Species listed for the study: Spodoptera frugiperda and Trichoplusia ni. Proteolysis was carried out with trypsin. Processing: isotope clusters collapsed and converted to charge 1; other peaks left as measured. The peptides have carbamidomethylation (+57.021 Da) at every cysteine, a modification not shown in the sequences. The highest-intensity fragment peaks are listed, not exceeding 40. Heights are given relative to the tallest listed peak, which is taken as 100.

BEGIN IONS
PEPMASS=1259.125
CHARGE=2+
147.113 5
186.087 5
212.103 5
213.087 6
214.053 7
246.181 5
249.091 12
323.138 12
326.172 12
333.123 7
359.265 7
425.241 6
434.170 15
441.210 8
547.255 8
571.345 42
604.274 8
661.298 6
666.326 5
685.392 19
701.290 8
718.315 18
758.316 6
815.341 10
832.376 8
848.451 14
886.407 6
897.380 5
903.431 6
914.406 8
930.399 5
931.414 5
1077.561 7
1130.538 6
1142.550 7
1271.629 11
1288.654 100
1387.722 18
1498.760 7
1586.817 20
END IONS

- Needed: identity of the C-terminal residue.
  K, that is, lysine.

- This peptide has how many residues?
  It has 23 residues.

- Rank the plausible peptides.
    TM(ox)GQLNNGVAQVPNTQYNPDLVK (confident, 99%)

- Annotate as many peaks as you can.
  y1 147.113, internal-GQ 186.087, internal-PN 212.103, internal-PD 213.087, y2 246.181, b2 249.091, internal-PDL 326.172, internal-M(ox)GQ 333.123, y3 359.265, internal-PDLV 425.241, b4 434.170, internal-PNTQ 441.210, b5 547.255, y5 571.345, internal-PNTQY 604.274, b6 661.298, y6 685.392, internal-PNTQYN 718.315, b7-17 758.316, b8-17 815.341, y7 848.451, b9-17 914.406, y9 1077.561, y11-17 1271.629, y11 1288.654, y12 1387.722, y13-17 1498.760, y14 1586.817